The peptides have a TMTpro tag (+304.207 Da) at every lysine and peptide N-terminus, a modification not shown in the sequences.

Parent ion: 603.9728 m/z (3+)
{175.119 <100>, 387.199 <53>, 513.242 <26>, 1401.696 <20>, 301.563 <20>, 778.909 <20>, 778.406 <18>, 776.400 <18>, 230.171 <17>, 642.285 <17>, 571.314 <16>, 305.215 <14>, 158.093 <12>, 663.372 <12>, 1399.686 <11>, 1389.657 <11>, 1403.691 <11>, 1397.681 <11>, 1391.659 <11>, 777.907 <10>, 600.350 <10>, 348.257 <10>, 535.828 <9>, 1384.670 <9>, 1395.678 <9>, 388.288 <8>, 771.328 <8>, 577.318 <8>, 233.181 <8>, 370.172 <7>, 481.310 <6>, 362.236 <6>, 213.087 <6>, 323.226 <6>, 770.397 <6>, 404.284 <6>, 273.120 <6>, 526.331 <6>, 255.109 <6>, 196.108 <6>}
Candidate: GFKEEGS[+79.9663]PDR
Estimated confidence: secure
Elemental formula: C63[13C]14H123N16[15N]4O27P
Precursor error: +0.6 ppm
Cleavages seen: 5 of 9
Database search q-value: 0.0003
Source protein: Golgin subfamily A member 3 (Golga3, P55937)
Organism: Mus musculus
Observed mass: 1808.897 Da
Order not shown by the fragments: F2-E4, G6-S7, P8-D9
Identified fragments:
* 158.09 = y1-NH3
* 175.12 = y1
* 213.09 = int PD
* 273.12 = y2-NH3
* 305.22 = tag ion
* 362.24 = b1
* 370.17 = y3-NH3
* 387.20 = y3
* 481.31 = a2
* 513.24 = y5-H3PO4
* 535.83 = b4++
* 571.31 = precursor-H3PO4+++
* 600.35 = b5++
* 642.29 = y6-H3PO4
* 663.37 = b7-H3PO4++
* 771.33 = y7-H3PO4

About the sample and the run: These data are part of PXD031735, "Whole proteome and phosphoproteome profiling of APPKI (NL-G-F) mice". The analysed material came from Mus musculus. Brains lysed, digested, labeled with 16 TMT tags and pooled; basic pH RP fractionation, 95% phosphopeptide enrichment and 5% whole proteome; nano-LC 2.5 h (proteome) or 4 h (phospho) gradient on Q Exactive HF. The sample: material: brain. Proteins were proteolysed with trypsin. Mass spectrometer: Q Exactive HF. Fragmentation method: HCD.